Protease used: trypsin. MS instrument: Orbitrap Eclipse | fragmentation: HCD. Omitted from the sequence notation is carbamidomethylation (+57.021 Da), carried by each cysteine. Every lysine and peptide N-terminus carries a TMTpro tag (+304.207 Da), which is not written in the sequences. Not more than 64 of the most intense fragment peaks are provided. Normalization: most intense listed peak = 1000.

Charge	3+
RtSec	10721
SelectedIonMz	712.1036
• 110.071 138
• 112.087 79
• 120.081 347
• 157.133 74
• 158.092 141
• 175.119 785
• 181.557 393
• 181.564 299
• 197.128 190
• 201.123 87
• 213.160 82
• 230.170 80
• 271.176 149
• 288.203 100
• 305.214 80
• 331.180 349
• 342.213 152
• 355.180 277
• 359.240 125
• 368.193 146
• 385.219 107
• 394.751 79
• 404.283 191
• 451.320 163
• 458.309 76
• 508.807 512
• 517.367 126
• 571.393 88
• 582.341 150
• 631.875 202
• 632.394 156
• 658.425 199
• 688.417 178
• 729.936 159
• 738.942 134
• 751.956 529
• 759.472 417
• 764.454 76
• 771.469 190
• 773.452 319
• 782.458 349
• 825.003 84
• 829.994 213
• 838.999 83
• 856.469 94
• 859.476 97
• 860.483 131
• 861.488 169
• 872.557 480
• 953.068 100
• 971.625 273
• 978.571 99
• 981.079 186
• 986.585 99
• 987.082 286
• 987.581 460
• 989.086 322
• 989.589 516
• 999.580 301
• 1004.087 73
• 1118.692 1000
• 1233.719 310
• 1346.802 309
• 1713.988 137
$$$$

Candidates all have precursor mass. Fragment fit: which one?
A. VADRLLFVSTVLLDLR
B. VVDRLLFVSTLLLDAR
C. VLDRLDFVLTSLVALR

C = VLDRLDFVLTSLVALR.

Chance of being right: 0.99
Ions assigned:
y10 1118.692
y1 175.119
y13²⁺ 751.956
b6²⁺ 508.807
y8 872.557
y7 759.472
b11²⁺ 782.458
immonium F 120.081
b11-H2O²⁺ 773.452
y11 1233.719
y12 1346.802
b6-NH3 999.580
y9 971.625
b12-H2O²⁺ 829.994
b8²⁺ 631.875
y6 658.425
b1 404.283
b4-NH3 771.469
b9²⁺ 688.417
b10-H2O²⁺ 729.936
b3 632.394
y3-NH3 342.213
b7²⁺ 582.341
y2-NH3 271.176
y1-NH3 158.092
y15-NH3 1713.988
b10²⁺ 738.942
b2 517.367
y3 359.240
LDR internal 385.219
y2 288.203
y5 571.393
SL internal 201.123
b12²⁺ 838.999
VL internal 213.160
intact tag 305.214
b4²⁺ 394.751
immonium R-NH3 112.087
y4 458.309